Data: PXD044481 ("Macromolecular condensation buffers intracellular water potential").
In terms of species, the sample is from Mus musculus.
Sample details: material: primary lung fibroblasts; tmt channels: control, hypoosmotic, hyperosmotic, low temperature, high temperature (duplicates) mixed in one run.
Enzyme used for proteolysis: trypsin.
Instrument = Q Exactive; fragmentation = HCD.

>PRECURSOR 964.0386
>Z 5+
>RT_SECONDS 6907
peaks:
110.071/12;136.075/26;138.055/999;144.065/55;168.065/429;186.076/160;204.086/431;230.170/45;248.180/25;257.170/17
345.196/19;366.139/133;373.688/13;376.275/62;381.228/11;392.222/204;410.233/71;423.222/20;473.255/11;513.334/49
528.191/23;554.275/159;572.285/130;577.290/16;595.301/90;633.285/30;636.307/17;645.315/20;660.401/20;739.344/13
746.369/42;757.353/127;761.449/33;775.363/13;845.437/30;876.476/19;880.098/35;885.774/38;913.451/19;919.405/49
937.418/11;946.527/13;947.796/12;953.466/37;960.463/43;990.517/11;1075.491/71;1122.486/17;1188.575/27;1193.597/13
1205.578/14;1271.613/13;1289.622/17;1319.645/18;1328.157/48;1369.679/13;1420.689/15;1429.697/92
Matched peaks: {"376.275": "y1", "513.334": "y2", "257.170": "y2++", "660.401": "y3", "761.449": "y4", "381.228": "y4++", "876.476": "y5", "990.517": "y6", "345.196": "b1", "473.255": "b2", "633.285": "b3", "746.369": "b4", "845.437": "b5", "960.463": "b6", "1075.491": "b7", "1188.575": "b8", "1289.622": "b9", "1271.613": "b9-H2O", "138.055": "ox HexNAc fragment", "144.065": "ox HexNAc fragment", "168.065": "ox HexNAc-2H2O", "186.076": "ox HexNAc-H2O", "204.086": "ox HexNAc", "366.139": "ox HexHexNAc", "528.191": "ox Hex2HexNAc", "885.774": "Y0+++", "953.466": "Y1+++", "1328.157": "Y0++", "1429.697": "Y1++", "110.071": "H immonium", "136.075": "Y immonium", "230.170": "cleaved tag"}
Top hit: [TMT6plex]-DQC[Carbamidomethyl]IVDDITYNVNDTFHK[TMT6plex] carrying about 2159 Da of N-glycan of unsettled composition, taking the precursor as the M+2 isotope peak
Confidence: 90%
Measured neutral mass: 4815.157 Da